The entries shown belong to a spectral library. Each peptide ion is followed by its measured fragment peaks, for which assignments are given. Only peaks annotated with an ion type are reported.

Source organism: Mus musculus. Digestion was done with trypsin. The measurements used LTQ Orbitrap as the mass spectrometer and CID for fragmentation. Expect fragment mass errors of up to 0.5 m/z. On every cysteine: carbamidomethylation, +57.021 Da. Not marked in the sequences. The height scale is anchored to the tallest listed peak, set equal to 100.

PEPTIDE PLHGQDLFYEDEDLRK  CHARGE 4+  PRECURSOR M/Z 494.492
'266.3','7' y4++
'324.8','17' b6++
'330.7','21' y5++
'381.3','17' b7++
'405.3','15' b4
'416.1','11' y3
'445.9','10' b8-H2O++
'452.8','14' y7++
'534.5','51' y8++
'591.8','9' b10-H2O++
'607.8','100' y9++
'626.9','8' y15+++
'648.3','15' b6
'658.6','19' b11++
'664.6','28' y10++
'761.4','28' b7
Estimated confidence: 0.90